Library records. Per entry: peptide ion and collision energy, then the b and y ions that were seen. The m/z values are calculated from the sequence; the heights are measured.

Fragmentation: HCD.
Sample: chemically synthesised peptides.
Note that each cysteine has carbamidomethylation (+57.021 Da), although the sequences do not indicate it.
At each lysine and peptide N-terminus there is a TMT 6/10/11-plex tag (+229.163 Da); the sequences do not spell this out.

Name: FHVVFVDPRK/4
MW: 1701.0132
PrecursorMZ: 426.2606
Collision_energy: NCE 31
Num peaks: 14
257.6524 60 b2^2
307.1866 140 b3^2
315.2184 999 y3^2
356.7208 130 b4^2
376.2757 60 y1
377.2386 30 b1
430.2550 60 b5^2
495.8003 20 y6^2
514.2975 220 b2
537.3027 30 b7^2
545.3345 30 y7^2
613.3660 110 b3
712.4344 70 b4
859.5027 10 b5

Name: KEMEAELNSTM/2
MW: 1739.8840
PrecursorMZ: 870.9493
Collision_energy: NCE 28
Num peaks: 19
150.0583 141 y1
251.1060 333 y2
338.1380 115 y3
452.1810 90 y4
524.2991 154 b5^2
565.2650 51 y5
587.4281 128 b1
588.8204 999 b6^2
645.3624 653 b7^2
702.3839 871 b8^2
716.4707 102 b2
745.8999 525 b9^2
796.4237 166 b10^2
847.5112 77 b3
976.5538 141 b4
1047.5909 115 b5
1176.6334 256 b6
1289.7175 128 b7
1403.7605 38 b8

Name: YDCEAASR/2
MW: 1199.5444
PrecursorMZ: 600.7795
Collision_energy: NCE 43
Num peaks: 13
175.1190 470 y1
262.1510 100 y2
333.1881 60 y3
393.2336 220 b1
404.2252 360 y4
508.2605 769 b2
533.2678 60 y5
668.2911 200 b3
693.2985 999 y6
797.3337 340 b4
808.3254 270 y7
868.3708 200 b5
939.4080 70 b6

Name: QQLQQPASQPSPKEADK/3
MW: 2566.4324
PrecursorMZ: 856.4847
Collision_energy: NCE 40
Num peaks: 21
358.2288 699 b1
376.2757 869 y1
486.2874 959 b2
491.3027 80 y2
562.3398 230 y3
573.3502 490 y6^2
599.3714 679 b3
616.8661 50 y7^2
665.3926 490 y8^2
691.3824 210 y4
727.4300 889 b4
772.9379 50 y10^2
855.4886 999 b5
856.9828 230 y12^2
1023.5784 120 b7
1048.6403 50 y5
1110.6105 160 b8
1145.6930 400 y6
1232.7251 90 y7
1238.6691 120 b9
1329.7778 370 y8

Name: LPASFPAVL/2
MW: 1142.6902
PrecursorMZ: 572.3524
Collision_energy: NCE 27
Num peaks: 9
132.1019 30 y1
231.1703 210 y2
343.2543 60 b1
399.2602 270 y4
511.3441 30 b3
598.3762 160 b4
745.4446 999 b5
913.5345 649 b7
1012.6029 40 b8

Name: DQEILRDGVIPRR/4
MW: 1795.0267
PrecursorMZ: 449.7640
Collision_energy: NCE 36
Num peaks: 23
175.1190 666 y1
214.6400 250 y3^2
271.1821 97 y4^2
331.2201 42 y2
345.1971 569 b1
349.2270 902 y6^2
361.2245 28 y9^3
398.9192 486 y10^3
406.7405 194 y7^2
428.2728 624 y3
473.2557 486 b2
484.6196 319 y12^3
492.7874 83 b6^2
541.3123 264 b12^3
550.3009 402 b7^2
578.8116 763 b8^2
602.2983 846 b3
628.3458 999 b9^2
662.3964 69 y11^2
684.8879 125 b10^2
715.3824 139 b4
726.4257 55 y12^2
828.4664 42 b5

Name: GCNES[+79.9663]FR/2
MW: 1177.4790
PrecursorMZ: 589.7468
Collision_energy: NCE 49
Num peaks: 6
175.1190 999 y1
287.1917 190 b1
322.1874 120 y2
447.2223 280 b2
561.2653 340 b3
690.3079 90 b4

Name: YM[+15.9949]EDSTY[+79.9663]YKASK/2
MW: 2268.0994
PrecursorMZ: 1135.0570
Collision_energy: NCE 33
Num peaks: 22
376.2757 609 y1
393.2336 789 b1
463.3078 639 y2
534.3448 519 y3
540.2689 180 b2
649.3515 90 y6^2
669.3115 240 b3
699.8754 60 y7^2
743.3914 519 y8^2
784.3385 999 b4
800.9048 110 y9^2
865.4261 60 y10^2
868.3882 120 b9^2
871.3705 100 b5
891.6028 290 y4
903.9067 110 b10^2
938.9438 110 y11^2
1215.4479 60 b7
1297.6958 80 y6
1398.7434 50 y7
1485.7755 410 y8
1600.8024 40 y9

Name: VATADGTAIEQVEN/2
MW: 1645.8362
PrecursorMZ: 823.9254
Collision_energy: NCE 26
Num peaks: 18
133.0608 99 y1
262.1034 267 y2
329.2386 42 b1
361.1718 253 y3
400.2757 42 b2
489.2303 127 y4
501.3234 70 b3
572.3605 113 b4
618.2729 127 y5
687.3875 197 b5
731.3570 42 y6
744.4089 70 b6
845.4566 338 b7
916.4937 999 b8
1029.5778 943 b9
1158.6204 450 b10
1286.6790 267 b11
1385.7474 211 b12

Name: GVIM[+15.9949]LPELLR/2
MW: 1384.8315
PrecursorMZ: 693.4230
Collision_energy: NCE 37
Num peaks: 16
175.1190 999 y1
287.1917 402 b1
288.2030 111 y2
386.2601 930 b2
401.2871 721 y3
499.3441 721 b3
627.3824 583 y5
646.3796 555 b4
740.4665 347 y6
759.4636 624 b5
887.5019 83 y7
985.5590 347 b7
1000.5859 111 y8
1098.6431 125 b8
1099.6544 83 y9
1211.7271 83 b9